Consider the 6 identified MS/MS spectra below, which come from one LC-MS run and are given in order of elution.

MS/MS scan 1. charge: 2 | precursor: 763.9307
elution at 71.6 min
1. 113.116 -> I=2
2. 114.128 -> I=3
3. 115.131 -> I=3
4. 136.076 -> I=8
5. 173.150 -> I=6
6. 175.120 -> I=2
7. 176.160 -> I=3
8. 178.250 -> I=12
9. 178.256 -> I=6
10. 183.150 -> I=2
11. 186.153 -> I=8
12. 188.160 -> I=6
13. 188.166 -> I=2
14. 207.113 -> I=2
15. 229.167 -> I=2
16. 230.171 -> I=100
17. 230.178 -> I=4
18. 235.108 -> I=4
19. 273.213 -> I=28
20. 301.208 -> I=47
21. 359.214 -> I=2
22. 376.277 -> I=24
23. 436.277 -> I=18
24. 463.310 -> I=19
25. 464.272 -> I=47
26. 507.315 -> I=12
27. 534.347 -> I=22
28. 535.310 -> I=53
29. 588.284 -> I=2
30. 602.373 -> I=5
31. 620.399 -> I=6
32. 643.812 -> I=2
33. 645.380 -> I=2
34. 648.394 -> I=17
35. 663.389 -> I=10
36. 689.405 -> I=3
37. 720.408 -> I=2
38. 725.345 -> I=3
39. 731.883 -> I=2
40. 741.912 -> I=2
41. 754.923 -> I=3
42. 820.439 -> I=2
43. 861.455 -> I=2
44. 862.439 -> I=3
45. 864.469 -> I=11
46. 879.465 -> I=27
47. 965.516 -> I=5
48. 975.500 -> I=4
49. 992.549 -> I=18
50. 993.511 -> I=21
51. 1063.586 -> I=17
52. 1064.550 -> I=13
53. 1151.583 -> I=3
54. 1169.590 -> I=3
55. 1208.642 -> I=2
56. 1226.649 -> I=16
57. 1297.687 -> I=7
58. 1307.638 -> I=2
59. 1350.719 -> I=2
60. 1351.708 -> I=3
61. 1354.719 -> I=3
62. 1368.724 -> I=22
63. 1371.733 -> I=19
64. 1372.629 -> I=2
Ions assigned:
376.277	y(1)
463.310	y(2)
534.347	y(3)
663.389	y(4)
879.465	y(6)
992.549	y(7)
1063.586	y(8)
1226.649	y(9)
301.208	b(1)
464.272	b(2)
535.310	b(3)
648.394	b(4)
864.469	b(6)
993.511	b(7)
1064.550	b(8)
1151.583	b(9)
645.380	y(4)-H2O
861.455	y(6)-H2O
862.439	y(6)-NH3
1208.642	y(9)-H2O
975.500	b(7)-H2O
273.213	a(1)
436.277	a(2)
507.315	a(3)
620.399	a(4)
965.516	a(7)
754.923	precursor-H2O^2+
207.113	internal YA-CO
235.108	internal YA
136.076	imm Y
230.171	cleaved tag
Best match: [TMT6plex]-AYAIDTEASK[TMT6plex]
Conf.: secure, 99%
Precursor error: +4.9 ppm
Explained intensity: 79%
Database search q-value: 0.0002
Protein match: AAA ATPase central domain protein (Dhaf_3309, B8G2H7)
Location: 223-232
Neutral mass: 1525.847 Da

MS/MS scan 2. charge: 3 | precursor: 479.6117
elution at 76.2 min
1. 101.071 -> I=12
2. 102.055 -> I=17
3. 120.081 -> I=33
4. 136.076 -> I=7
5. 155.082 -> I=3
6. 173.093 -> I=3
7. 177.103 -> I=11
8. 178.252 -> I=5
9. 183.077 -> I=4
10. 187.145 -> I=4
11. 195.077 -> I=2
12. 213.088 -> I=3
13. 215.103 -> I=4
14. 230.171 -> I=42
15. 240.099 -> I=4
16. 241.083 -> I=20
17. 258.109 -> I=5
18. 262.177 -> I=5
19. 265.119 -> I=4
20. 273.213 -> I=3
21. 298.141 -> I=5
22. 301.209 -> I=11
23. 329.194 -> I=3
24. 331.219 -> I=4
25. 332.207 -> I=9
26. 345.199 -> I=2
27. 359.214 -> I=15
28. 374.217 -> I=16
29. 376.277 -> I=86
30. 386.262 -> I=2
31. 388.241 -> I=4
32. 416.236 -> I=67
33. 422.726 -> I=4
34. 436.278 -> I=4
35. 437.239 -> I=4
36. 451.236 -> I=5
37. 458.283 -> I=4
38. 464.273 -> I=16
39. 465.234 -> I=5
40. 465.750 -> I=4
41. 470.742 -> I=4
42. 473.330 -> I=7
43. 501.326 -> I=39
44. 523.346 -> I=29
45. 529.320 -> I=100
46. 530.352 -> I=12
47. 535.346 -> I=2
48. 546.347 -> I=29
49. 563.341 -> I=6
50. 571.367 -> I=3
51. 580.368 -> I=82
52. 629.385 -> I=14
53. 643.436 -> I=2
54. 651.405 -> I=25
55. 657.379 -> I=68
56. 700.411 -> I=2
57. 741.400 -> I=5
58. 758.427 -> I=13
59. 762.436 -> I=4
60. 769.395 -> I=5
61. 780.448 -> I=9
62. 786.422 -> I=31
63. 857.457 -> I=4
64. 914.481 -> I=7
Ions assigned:
376.277	y(1)
523.346	y(2)
262.177	y(2)^2+
580.368	y(3)
651.405	y(4)
780.448	y(5)
359.214	b(1)
416.236	b(2)
529.320	b(3)
657.379	b(4)
786.422	b(5)
857.457	b(6)
914.481	b(7)
563.341	y(3)-NH3
762.436	y(5)-H2O
769.395	b(5)-NH3
331.219	a(1)
388.241	a(2)
501.326	a(3)
629.385	a(4)
758.427	a(5)
240.099	internal QE-H2O
258.109	internal QE
101.071	imm Q
102.055	imm E
120.081	imm F
230.171	cleaved tag
Best match: [TMT6plex]-EGLQEAGFK[TMT6plex]
Conf.: secure, 99%
Precursor error: +3.9 ppm
Explained intensity: 76%
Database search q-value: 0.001
Protein match: LL-diaminopimelate aminotransferase (dapL, Q18T09)
Location: 331-339
Neutral mass: 1435.813 Da

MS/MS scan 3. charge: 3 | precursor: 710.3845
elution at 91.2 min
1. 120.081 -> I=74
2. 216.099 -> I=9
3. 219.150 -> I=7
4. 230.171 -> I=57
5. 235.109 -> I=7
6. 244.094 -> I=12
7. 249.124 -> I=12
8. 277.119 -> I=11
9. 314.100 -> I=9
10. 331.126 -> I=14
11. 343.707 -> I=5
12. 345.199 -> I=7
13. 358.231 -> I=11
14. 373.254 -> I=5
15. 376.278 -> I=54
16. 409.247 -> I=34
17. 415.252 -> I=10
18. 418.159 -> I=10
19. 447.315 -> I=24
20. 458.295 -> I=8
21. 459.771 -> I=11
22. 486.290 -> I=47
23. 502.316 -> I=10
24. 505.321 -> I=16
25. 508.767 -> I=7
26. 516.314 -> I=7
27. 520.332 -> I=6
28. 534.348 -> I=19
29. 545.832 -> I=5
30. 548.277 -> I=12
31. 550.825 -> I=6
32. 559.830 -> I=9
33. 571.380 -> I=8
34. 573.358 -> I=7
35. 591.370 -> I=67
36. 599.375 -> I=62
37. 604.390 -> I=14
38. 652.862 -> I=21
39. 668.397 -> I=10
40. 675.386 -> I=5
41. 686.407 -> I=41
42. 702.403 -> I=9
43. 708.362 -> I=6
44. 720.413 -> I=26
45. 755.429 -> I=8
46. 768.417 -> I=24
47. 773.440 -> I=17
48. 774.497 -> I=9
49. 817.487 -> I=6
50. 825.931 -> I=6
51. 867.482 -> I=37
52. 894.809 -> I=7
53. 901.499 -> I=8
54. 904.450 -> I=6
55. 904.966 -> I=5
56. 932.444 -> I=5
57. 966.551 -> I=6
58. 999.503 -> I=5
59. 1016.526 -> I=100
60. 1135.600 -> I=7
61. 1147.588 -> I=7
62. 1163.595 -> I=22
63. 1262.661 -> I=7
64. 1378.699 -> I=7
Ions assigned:
376.278	y(1)
447.315	y(2)
534.348	y(3)
591.370	y(4)
720.413	y(5)
867.482	y(6)
966.551	y(7)
358.231	b(1)
415.252	b(2)
486.290	b(3)
599.375	b(4)
686.407	b(5)
773.440	b(6)
901.499	b(7)
1016.526	b(8)
1163.595	b(9)
1262.661	b(10)
573.358	y(4)-H2O
702.403	y(5)-H2O
668.397	b(5)-H2O
755.429	b(6)-H2O
999.503	b(8)-NH3
458.295	a(3)
571.380	a(4)
1135.600	a(9)
216.099	internal SQ
244.094	internal QD
249.124	internal FE-CO
277.119	internal FE
331.126	internal SQD
418.159	internal SSQD
120.081	imm F
230.171	cleaved tag
Best match: [TMT6plex]-QGALSSQDFVFEGSAK[TMT6plex]
Conf.: secure, 99%
Precursor error: +5.2 ppm
Explained intensity: 74%
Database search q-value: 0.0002
Protein match: Dihydroxy-acid dehydratase (ilvD, B8FU95)
Location: 389-404
Neutral mass: 2128.132 Da

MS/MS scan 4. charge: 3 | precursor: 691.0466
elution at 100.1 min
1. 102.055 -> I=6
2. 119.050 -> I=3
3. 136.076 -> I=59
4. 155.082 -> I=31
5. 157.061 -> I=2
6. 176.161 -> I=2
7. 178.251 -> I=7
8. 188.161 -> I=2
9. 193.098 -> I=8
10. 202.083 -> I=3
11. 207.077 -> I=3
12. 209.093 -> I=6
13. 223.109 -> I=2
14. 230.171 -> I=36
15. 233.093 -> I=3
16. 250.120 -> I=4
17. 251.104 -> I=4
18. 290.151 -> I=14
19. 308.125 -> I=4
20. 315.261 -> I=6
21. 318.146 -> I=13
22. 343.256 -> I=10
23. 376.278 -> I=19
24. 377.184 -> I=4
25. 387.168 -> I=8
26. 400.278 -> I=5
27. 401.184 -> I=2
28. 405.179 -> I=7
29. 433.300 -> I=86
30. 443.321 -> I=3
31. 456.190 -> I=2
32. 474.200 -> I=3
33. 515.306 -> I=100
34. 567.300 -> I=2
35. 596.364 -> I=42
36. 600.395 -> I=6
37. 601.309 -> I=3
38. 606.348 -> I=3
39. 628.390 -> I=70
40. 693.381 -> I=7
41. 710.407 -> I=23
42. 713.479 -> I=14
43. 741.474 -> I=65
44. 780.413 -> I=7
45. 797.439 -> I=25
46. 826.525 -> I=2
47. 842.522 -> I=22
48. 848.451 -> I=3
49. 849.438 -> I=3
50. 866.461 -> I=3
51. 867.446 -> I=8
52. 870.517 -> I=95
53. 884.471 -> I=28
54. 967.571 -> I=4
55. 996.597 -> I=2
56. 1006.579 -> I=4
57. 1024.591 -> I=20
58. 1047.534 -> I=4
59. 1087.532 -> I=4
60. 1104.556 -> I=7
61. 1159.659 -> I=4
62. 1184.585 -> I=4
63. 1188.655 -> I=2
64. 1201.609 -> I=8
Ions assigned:
376.278	y(1)
433.300	y(2)
596.364	y(3)
710.407	y(4)
797.439	y(5)
884.471	y(6)
1047.534	y(7)
1104.556	y(8)
1201.609	y(9)
601.309	y(9)^2+
343.256	b(1)
400.278	b(2)
515.306	b(3)
628.390	b(4)
741.474	b(5)
870.517	b(6)
967.571	b(7)
1024.591	b(8)
693.381	y(4)-NH3
780.413	y(5)-NH3
866.461	y(6)-H2O
867.446	y(6)-NH3
1087.532	y(8)-NH3
1184.585	y(9)-NH3
1006.579	b(8)-H2O
315.261	a(1)
600.395	a(4)
713.479	a(5)
842.522	a(6)
996.597	a(8)
155.082	internal PG
202.083	internal SN
223.109	internal YS-CO
233.093	internal YS-H2O
251.104	internal YS
308.125	internal GYS
318.146	internal PGY
405.179	internal PGYS
102.055	imm E
136.076	imm Y
230.171	cleaved tag
Best match: [TMT6plex]-IGDLLEPGYSSNYGK[TMT6plex]
Conf.: secure, 99%
Precursor error: +6.8 ppm
Explained intensity: 90%
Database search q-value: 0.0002
Protein match: Rifampin ADP-ribosylating transferase (Dhaf_2644, B8FW58)
Location: 23-37
Neutral mass: 2070.118 Da

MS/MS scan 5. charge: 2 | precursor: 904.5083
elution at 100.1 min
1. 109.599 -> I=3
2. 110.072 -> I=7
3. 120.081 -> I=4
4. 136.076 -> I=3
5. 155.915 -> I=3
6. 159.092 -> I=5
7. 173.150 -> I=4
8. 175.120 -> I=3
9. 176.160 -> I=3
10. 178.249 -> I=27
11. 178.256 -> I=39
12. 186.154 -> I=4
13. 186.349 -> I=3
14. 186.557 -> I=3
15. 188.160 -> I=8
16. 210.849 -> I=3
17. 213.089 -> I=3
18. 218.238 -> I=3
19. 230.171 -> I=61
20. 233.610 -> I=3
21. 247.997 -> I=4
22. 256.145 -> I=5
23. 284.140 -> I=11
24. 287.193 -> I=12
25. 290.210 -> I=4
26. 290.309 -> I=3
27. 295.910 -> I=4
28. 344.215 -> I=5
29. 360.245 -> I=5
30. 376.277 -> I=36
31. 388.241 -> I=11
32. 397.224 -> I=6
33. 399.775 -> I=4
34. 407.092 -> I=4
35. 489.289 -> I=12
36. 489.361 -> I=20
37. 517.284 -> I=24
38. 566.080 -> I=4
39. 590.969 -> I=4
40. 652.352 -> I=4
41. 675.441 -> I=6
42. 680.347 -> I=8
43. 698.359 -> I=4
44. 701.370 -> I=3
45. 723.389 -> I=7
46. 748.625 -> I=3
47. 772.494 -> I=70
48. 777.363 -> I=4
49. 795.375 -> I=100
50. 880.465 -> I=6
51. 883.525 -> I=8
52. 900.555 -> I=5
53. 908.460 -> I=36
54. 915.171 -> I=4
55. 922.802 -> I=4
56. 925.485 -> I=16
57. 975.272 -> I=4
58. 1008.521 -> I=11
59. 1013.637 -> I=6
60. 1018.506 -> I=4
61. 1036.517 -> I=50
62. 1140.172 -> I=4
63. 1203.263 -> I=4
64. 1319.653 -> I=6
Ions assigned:
376.277	y(1)
489.361	y(2)
675.441	y(3)
772.494	y(4)
900.555	y(5)
1013.637	y(6)
287.193	b(1)
388.241	b(2)
517.284	b(3)
680.347	b(4)
795.375	b(5)
908.460	b(6)
1036.517	b(7)
1319.653	b(9)
883.525	y(5)-NH3
777.363	b(5)-H2O
1018.506	b(7)-H2O
360.245	a(2)
489.289	a(3)
652.352	a(4)
880.465	a(6)
1008.521	a(7)
256.145	internal PW-CO
284.140	internal PW
397.224	internal PWL
136.076	imm Y
159.092	imm W
230.171	cleaved tag
Best match: [TMT6plex]-GTEYDLQPWLK[TMT6plex]
Conf.: secure, 99%
Precursor error: +5.5 ppm
Explained intensity: 72%
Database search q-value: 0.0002
Protein match: Aldo/keto reductase (Dhaf_2893, B8FYJ3)
Location: 179-189
Neutral mass: 1807.002 Da

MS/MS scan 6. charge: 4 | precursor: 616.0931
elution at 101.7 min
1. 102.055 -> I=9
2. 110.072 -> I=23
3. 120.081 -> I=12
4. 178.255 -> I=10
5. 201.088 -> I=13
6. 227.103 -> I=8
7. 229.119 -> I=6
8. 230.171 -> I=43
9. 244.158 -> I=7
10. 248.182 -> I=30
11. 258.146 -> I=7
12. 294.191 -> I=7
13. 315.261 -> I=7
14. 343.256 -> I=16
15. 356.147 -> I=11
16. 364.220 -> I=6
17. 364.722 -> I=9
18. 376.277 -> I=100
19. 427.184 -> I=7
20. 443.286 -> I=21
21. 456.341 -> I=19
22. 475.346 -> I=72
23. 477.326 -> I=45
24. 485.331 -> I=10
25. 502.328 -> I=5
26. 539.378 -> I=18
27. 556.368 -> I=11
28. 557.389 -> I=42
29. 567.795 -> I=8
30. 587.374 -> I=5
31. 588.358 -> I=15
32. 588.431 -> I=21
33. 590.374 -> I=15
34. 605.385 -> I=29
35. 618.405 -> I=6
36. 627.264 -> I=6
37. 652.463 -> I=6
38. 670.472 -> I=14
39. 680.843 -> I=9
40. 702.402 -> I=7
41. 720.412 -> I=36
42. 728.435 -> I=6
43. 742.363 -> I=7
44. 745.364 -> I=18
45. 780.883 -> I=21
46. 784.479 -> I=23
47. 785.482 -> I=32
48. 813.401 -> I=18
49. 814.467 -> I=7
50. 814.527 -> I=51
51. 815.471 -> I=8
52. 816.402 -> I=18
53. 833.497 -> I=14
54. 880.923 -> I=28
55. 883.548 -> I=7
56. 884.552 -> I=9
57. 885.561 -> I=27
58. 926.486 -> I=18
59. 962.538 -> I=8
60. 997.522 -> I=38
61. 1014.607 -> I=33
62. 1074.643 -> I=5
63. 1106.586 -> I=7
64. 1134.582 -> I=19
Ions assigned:
376.277	y(1)
475.346	y(2)
588.431	y(3)
742.363	b(4)
813.401	b(5)
926.486	b(6)
997.522	b(7)
1134.582	b(8)
567.795	b(8)^2+
680.843	b(10)^2+
745.364	b(11)^2+
780.883	b(12)^2+
816.402	b(13)^2+
880.923	b(14)^2+
1106.586	a(8)
356.147	internal PEE
427.184	internal PEEA
627.264	internal PEEAAE
102.055	imm E
110.072	imm H
230.171	cleaved tag
Best match: [TMT6plex]-GYEYAIAHPEEAAEILVK[TMT6plex]
Conf.: secure, 99%
Precursor error: +5.1 ppm
Explained intensity: 43%
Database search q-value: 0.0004
Protein match: NMT1/THI5 like domain protein (Dhaf_0878, B8FX55)
Location: 256-273
Neutral mass: 2460.343 Da
Likely interfering peptide: [TMT6plex]-AALALDVFSHDVK[TMT6plex] (3+, m/z 615.36): b(3) 485.331, b(4) 556.368, y(3) 590.374, b(6) 784.479, y(5) 814.467, b(7) 883.548

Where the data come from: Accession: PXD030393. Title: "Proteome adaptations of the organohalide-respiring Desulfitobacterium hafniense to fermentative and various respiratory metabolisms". Species of origin: Desulfitobacterium hafniense DCB-2. The digestion used trypsin. The instrument in this experiment was Orbitrap Fusion Lumos; ions were fragmented by HCD.